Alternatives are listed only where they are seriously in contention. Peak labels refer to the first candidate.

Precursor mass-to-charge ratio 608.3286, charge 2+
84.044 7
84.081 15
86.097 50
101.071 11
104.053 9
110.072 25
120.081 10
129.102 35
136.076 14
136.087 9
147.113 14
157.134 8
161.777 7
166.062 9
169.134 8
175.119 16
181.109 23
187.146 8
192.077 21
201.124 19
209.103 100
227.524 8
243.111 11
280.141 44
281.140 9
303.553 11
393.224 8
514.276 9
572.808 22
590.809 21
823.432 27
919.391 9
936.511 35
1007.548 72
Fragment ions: b2 = 209.103 | y9 = 1007.548 | imm(L/I) = 86.097 | b3 = 280.141 | y8 = 936.511 | y7 = 823.432 | imm(H) = 110.072 | a2 = 181.109 | y10++ = 572.808 | y1 = 175.119 | imm(F) = 120.081 | b4 = 393.224 | imm(E-H2O) = 84.044
Peptide candidates:
1) AHALTTEGIFR	99%
Elemental formula: C54H86N16O16 | Theoretical neutral mass: 1214.6408 Da | Mass error: +1.5 ppm | Matched intensity: 62% | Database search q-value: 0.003 | Measured neutral mass: 1214.643 Da

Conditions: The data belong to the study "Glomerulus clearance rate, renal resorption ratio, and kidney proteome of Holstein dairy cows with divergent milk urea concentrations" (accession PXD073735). The material is from Bos taurus. Experimental condition: strain: German Holstein; material: kidney cortex and medulla; medium: total mixed ration, 15% crude protein. The peptides result from digestion with trypsin. Acquisition was done on Q Exactive HF.